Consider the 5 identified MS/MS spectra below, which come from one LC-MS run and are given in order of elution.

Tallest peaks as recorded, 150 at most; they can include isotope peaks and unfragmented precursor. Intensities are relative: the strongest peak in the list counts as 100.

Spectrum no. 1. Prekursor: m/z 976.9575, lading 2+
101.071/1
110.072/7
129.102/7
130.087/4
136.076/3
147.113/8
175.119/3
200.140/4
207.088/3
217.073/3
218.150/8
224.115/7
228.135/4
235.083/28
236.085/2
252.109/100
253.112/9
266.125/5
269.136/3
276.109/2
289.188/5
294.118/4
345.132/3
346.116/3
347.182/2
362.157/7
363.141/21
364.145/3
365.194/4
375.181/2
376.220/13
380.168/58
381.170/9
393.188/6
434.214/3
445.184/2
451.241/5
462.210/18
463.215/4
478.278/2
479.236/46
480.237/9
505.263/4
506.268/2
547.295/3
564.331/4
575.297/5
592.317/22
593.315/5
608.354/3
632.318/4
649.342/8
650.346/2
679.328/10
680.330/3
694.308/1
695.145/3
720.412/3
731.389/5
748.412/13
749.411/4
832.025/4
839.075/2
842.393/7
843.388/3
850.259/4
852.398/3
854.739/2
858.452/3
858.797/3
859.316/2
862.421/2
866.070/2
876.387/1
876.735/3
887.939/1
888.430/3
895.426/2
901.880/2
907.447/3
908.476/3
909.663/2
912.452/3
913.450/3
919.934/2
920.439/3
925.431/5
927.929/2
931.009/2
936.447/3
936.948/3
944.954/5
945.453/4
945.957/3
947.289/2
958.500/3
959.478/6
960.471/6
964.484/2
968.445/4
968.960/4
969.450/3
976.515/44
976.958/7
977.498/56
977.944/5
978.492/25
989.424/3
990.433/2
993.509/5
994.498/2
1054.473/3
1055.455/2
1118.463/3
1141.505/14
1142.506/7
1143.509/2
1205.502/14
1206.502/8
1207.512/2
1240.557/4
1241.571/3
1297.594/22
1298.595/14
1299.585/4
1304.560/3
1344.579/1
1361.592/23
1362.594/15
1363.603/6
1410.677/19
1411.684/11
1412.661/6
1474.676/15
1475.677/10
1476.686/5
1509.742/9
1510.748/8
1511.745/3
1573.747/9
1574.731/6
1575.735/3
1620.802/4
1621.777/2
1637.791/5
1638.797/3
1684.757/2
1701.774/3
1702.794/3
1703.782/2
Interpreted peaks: y1 +K at 147.113, y2 +A at 218.150, y3 +A at 289.188, y4 +S at 376.220, y5 +E at 505.263, y7 +SS at 679.328, y8 +Y at 842.393, y9 +M[Oxidation] at 989.424, y10 +E at 1118.463, y11 +S at 1205.502, y12 +V at 1304.560, y14 +IG at 1474.676, y15 +V at 1573.747, y17^2+ +HQ at 919.934, b2 +NH at 252.109, b3 +Q at 380.168, b4 +V at 479.236, b5 +I at 592.317, b6 +G at 649.342, b7 +V at 748.412, b9 +SE at 964.484, y1-H2O at 129.102, y1-NH3 at 130.087, y2-H2O at 200.140, y9-CH4SO at 925.431, y10-CH4SO at 1054.473, y11-CH4SO at 1141.505, y13-CH4SO at 1297.594, y14-CH4SO at 1410.677, y15-CH4SO at 1509.742, y17-CH4SO^2+ at 887.939, b2-NH3 at 235.083, b3-H2O at 362.157, b3-NH3 at 363.141, b4-NH3 at 462.210, b5-NH3 at 575.297, b6-NH3 at 632.318, b7-NH3 at 731.389, b12-NH3 at 1344.579, a2 at 224.115, a4 at 451.241, a7 at 720.412, precursor-CH4SO^2+ at 944.954, precursor-NH3^2+ at 968.445, precursor^2+ at 976.958, int(QV) at 228.135, int(HQ) at 266.125, int(HQV) at 365.194, int(HQVI) at 478.278, immonium Q at 101.071, immonium H at 110.072, immonium Y at 136.076, b2-NH3 isotope at 236.085, b2 isotope at 253.112, b3-NH3 isotope at 364.145, b3 isotope at 381.170, b4-NH3 isotope at 463.215, b4 isotope at 480.237, y5 isotope at 506.268, b5 isotope at 593.315, b6 isotope at 650.346, y7 isotope at 680.330, b7 isotope at 749.411, y17^2+ isotope at 920.439, precursor-CH4SO^2+ isotope at 945.453, precursor-CH4SO^2+ 2nd isotope at 945.957, y9 isotope at 990.433, y11-CH4SO isotope at 1142.506, y11-CH4SO 2nd isotope at 1143.509, y11 isotope at 1206.502, y11 2nd isotope at 1207.512, y13-CH4SO isotope at 1298.595, y14-CH4SO isotope at 1411.684, y14 isotope at 1475.677, y14 2nd isotope at 1476.686, y15-CH4SO isotope at 1510.748, y15-CH4SO 2nd isotope at 1511.745
Peptide call: NHQVIGVSEM[Oxidation]YSSESAAK
Confidence: 99%
Formula: C81H129N23O31S
Precursor mass error: +3.0 ppm
Explained intensity: 66%
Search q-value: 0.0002
Precursor neutral mass: 1951.900 Da
Order taken from the database: none

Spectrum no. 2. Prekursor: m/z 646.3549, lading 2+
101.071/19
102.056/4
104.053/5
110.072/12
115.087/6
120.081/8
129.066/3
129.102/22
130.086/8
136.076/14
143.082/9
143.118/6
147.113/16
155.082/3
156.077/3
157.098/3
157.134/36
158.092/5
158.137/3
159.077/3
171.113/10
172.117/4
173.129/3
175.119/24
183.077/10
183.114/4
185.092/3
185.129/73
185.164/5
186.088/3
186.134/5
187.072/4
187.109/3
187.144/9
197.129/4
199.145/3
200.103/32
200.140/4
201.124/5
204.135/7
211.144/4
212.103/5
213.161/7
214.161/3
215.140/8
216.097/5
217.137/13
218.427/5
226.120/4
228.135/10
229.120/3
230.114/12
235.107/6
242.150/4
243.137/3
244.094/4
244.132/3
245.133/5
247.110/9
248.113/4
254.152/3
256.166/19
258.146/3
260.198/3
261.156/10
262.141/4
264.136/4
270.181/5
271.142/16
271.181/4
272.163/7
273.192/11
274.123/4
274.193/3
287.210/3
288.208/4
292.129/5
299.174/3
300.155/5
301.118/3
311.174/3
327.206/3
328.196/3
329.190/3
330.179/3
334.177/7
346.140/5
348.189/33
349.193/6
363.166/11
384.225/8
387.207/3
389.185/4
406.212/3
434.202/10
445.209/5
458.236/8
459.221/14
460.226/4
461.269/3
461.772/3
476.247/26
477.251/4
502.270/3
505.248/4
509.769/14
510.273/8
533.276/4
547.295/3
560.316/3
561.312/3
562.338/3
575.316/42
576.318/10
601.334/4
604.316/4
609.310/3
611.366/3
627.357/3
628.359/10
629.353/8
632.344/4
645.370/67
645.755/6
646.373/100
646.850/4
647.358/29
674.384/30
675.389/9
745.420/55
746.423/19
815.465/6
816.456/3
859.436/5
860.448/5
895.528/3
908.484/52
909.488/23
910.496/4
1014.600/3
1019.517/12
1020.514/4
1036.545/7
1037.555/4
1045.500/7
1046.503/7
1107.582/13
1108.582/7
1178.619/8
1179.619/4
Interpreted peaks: y1 +K at 147.113, y2 +G at 204.135, y3 +G at 261.156, y4 +S at 348.189, y5 +Q at 476.247, y6 +V at 575.316, y7 +V at 674.384, y8 +A at 745.420, y9 +Y at 908.484, y10 +Q at 1036.545, y11 +A at 1107.582, y12 +A at 1178.619, b2 +IA at 185.129, b3 +A at 256.166, b4 +Q at 384.225, b8 at 816.456, y1-H2O at 129.102, y1-NH3 at 130.086, y2-NH3 at 187.109, y3-NH3 at 244.132, y4-H2O at 330.179, y5-H2O at 458.236, y5-NH3 at 459.221, y10-NH3 at 1019.517, y10-H2O^2+ at 509.769, a2 at 157.134, int(AA-CO) at 115.087, int(AA) at 143.082, int(AV-CO) at 143.118, int(AV) at 171.113, int(VV) at 199.145, int(AQ) at 200.103, int(VQ-CO) at 200.140, int(QS) at 216.097, int(VQ) at 228.135, int(YA) at 235.107, int(QY-CO) at 264.136, int(AVV) at 270.181, int(AAQ) at 271.142, int(QY) at 292.129, int(VVQ) at 327.206, int(YAV) at 334.177, int(AQY) at 363.166, int(AAQY) at 434.202, immonium Q at 101.071, immonium Y at 136.076, a2 isotope at 158.137, b2 isotope at 186.134, y4 isotope at 349.193, y5-NH3 isotope at 460.226, y5 isotope at 477.251, y10-H2O^2+ isotope at 510.273, y6 isotope at 576.318, y7 isotope at 675.389, y8 isotope at 746.423, y9 isotope at 909.488, y9 2nd isotope at 910.496, y10-NH3 isotope at 1020.514, y10 isotope at 1037.555, y11 isotope at 1108.582, y12 isotope at 1179.619
Peptide call: IAAQYAVVQSGGK
Confidence: 99%
Formula: C57H94N16O18
Precursor mass error: +1.6 ppm
Explained intensity: 57%
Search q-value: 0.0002
Precursor neutral mass: 1290.695 Da
Order taken from the database: none

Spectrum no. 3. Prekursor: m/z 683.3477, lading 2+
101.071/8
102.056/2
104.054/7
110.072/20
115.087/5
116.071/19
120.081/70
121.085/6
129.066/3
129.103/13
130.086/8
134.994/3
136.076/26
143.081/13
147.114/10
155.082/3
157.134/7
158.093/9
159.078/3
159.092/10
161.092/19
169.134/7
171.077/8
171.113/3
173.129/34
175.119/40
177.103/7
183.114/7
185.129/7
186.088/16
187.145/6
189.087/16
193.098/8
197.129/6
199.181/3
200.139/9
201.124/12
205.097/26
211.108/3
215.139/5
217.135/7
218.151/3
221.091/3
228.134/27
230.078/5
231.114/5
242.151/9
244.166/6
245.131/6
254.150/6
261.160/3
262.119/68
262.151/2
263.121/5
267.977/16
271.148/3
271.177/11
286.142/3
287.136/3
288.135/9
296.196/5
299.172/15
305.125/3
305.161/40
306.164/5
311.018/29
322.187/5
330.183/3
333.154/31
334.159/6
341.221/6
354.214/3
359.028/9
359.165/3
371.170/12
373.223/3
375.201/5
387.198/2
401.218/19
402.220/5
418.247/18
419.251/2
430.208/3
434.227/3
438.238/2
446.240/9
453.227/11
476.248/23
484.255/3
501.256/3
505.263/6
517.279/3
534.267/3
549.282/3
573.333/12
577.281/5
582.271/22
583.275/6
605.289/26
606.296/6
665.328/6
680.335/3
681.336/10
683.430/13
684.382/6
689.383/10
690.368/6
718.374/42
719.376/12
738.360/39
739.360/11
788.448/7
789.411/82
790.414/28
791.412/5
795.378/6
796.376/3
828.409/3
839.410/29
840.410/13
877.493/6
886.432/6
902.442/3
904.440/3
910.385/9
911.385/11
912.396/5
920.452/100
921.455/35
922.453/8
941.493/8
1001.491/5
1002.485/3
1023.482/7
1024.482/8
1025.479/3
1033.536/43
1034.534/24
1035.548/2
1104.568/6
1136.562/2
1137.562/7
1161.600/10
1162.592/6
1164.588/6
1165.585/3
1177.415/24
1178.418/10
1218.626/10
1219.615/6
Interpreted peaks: y1 +R at 175.119, y3 +AE at 375.201, y4 +T at 476.248, y5 +E at 605.289, y6 +I at 718.374, y7 +A at 789.411, y8 +M at 920.452, y9 +L at 1033.536, y10 +A at 1104.568, y11 +G at 1161.600, y12 +G at 1218.626, b2 +FG at 205.097, b3 +G at 262.119, b4 +A at 333.154, b5 +L at 446.240, b6 +M at 577.281, y1-NH3 at 158.093, y2-NH3 at 287.136, y8-H2O at 902.442, a2 at 177.103, a4 at 305.161, a5 at 418.247, a6 at 549.282, int(GA-CO) at 101.071, int(GA) at 129.066, int(AL-CO) at 157.134, int(AL) at 185.129, int(GGA) at 186.088, int(LM-CO) at 217.135, int(GAL) at 242.151, int(LM) at 245.131, int(GGAL) at 299.172, immonium E at 102.056, immonium M at 104.054, immonium F at 120.081, immonium F isotope at 121.085, b3 isotope at 263.121, a4 isotope at 306.164, b4 isotope at 334.159, a5 isotope at 419.251, y5 isotope at 606.296, y6 isotope at 719.376, y7 isotope at 790.414, y7 2nd isotope at 791.412, y8 isotope at 921.455, y8 2nd isotope at 922.453, y9 isotope at 1034.534
Peptide call: FGGALMAIETAER
Confidence: 99%
Formula: C59H96N16O19S
Precursor mass error: +3.7 ppm
Explained intensity: 51%
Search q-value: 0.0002
Precursor neutral mass: 1364.681 Da
Order taken from the database: A11-E12

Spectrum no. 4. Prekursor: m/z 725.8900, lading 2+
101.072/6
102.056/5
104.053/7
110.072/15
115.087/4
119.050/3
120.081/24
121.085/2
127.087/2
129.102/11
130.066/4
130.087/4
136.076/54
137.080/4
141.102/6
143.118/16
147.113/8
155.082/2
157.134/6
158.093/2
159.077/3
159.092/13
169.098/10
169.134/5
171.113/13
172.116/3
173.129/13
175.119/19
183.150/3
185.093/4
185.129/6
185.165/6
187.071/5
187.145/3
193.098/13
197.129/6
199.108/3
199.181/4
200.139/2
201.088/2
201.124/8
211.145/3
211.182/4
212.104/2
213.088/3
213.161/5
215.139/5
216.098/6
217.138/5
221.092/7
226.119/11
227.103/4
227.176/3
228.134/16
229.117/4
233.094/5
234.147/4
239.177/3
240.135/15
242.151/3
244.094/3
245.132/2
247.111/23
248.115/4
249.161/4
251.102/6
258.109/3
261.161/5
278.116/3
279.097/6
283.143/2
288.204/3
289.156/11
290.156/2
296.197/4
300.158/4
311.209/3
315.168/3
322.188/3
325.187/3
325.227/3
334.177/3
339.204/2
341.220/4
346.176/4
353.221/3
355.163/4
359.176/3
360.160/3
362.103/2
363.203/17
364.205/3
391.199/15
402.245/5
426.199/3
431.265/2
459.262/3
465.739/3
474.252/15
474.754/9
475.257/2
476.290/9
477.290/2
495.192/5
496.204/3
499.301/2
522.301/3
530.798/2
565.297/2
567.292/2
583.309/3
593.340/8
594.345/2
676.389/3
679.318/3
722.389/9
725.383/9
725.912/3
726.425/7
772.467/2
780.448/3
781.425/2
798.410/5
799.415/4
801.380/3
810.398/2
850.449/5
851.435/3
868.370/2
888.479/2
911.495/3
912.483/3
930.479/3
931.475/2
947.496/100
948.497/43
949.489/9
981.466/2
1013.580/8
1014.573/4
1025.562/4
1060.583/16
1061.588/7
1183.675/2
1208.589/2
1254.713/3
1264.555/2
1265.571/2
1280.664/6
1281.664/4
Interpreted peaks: y1 +R at 175.119, y2 +F at 322.188, y4 +SI at 522.301, y5 +A at 593.340, y6 +E at 722.389, y7 +Q at 850.449, y8 +P at 947.496, y8^2+ at 474.252, y9 +L at 1060.583, y9^2+ at 530.798, y11 +GY at 1280.664, b2 +GI at 171.113, b3 +G at 228.134, b4 +Y at 391.199, y1-NH3 at 158.093, y8-NH3^2+ at 465.739, a2 at 143.118, a3 at 200.139, a4 at 363.203, int(AS) at 159.077, int(SI-CO) at 173.129, int(LP-CO) at 183.150, int(GY-CO) at 193.098, int(EA) at 201.088, int(SI) at 201.124, int(LP) at 211.145, int(GY) at 221.092, int(PQ) at 226.119, int(QE) at 258.109, int(IF) at 261.161, int(IGY) at 334.177, int(LPQ) at 339.204, int(PQE) at 355.163, int(PQEA) at 426.199, immonium Q at 101.072, immonium E at 102.056, immonium F at 120.081, immonium Y at 136.076, immonium F isotope at 121.085, immonium Y isotope at 137.080, b2 isotope at 172.116, a4 isotope at 364.205, y8^2+ isotope at 474.754, y8^2+ 2nd isotope at 475.257, y5 isotope at 594.345, y8 isotope at 948.497, y9 isotope at 1061.588, y11 isotope at 1281.664
Peptide call: GIGYLPQEASIFR
Confidence: 99%
Formula: C67H103N17O19
Precursor mass error: +2.6 ppm
Explained intensity: 53%
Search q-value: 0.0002
Precursor neutral mass: 1449.765 Da
Order taken from the database: G1-I2, S10-I11

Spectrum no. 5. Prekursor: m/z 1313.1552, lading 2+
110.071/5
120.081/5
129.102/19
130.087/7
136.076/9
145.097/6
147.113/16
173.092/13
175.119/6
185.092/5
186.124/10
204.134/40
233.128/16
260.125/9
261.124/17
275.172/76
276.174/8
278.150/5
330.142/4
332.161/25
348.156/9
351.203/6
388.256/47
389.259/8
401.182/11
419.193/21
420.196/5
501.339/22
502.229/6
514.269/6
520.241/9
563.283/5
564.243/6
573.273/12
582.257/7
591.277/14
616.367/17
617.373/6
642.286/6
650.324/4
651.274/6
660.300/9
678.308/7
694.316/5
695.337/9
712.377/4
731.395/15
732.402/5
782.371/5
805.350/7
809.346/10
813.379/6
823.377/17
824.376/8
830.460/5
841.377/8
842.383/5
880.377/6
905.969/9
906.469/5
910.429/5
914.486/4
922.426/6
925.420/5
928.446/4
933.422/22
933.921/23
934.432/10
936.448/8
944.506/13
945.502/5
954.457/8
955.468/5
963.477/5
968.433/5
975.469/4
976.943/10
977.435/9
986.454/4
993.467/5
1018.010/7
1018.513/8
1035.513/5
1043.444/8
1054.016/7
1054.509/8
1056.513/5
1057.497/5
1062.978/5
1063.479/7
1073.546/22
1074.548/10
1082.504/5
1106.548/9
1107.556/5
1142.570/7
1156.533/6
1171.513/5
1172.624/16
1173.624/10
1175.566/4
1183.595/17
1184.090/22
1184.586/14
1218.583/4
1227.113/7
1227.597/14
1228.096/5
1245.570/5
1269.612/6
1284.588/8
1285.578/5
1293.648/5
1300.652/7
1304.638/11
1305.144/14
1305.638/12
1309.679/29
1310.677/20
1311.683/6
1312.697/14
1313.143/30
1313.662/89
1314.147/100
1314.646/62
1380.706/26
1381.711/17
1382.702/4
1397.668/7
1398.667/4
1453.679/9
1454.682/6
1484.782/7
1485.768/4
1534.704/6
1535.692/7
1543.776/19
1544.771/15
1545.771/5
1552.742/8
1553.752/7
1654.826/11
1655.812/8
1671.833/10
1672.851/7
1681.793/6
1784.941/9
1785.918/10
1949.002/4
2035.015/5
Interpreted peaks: y1 +K at 147.113, y2 +G at 204.134, y3 +A at 275.172, y4 +I at 388.256, y5 +I at 501.339, y6 +D at 616.367, y7 +D at 731.395, y8 +V at 830.460, y9 +N at 944.506, y10 +E at 1073.546, y11 +V at 1172.624, y12 +H at 1309.679, y13 +A at 1380.706, y14 +Y at 1543.776, y15 +Q at 1671.833, y18 +SYL at 2035.015, y18^2+ at 1018.010, y21^2+ +PYA at 1183.595, y22^2+ +S at 1227.113, b2 +TA at 173.092, b3 +S at 260.125, b5 +PY at 520.241, b6 +A at 591.277, b7 +S at 678.308, b8 +Y at 841.377, b9 +L at 954.457, b10 +Q at 1082.504, b11 +Y at 1245.570, b13 +AH at 1453.679, b14 +V at 1552.742, b15 +E at 1681.793, b19^2+ at 1062.978, y1-H2O at 129.102, y1-NH3 at 130.087, y2-H2O at 186.124, y10-NH3 at 1056.513, y15-NH3 at 1654.826, y22-NH3^2+ at 1218.583, b5-H2O at 502.229, b6-H2O at 573.273, b7-H2O at 660.300, b9-H2O at 936.448, a2 at 145.097, a6 at 563.283, a8 at 813.379, precursor-NH3^2+ at 1304.638, precursor^2+ at 1313.143, int(SP) at 185.092, int(PY-CO) at 233.128, int(PY) at 261.124, int(PYA) at 332.161, int(SPY) at 348.156, int(ASPY) at 419.193, int(PYASY) at 582.257, int(PYASYL) at 695.337, immonium H at 110.071, immonium Y at 136.076, y3 isotope at 276.174, y4 isotope at 389.259, int(ASPY) isotope at 420.196, y6 isotope at 617.373, y7 isotope at 732.402, b8 isotope at 842.383, y9 isotope at 945.502, b9 isotope at 955.468, y18^2+ isotope at 1018.513, b19^2+ isotope at 1063.479, y10 isotope at 1074.548, y11 isotope at 1173.624, y21^2+ isotope at 1184.090, y21^2+ 2nd isotope at 1184.586, precursor-NH3^2+ isotope at 1305.144, precursor-NH3^2+ 2nd isotope at 1305.638, y12 isotope at 1310.677, y12 2nd isotope at 1311.683, y13 isotope at 1381.711, y13 2nd isotope at 1382.702, b13 isotope at 1454.682, y14 isotope at 1544.771, y14 2nd isotope at 1545.771, b14 isotope at 1553.752
Peptide call: TASPYASYLQYAHVENVDDIIAGK
Confidence: 90%
Formula: C118H177N29O39
Precursor mass error: +7.6 ppm
Explained intensity: 58%
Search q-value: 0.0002
Precursor neutral mass: 2624.296 Da
Order taken from the database: T1-A2, P4-Y5

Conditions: The protein sample was treated with trypsin for digestion. Acquisition was done on Q Exactive.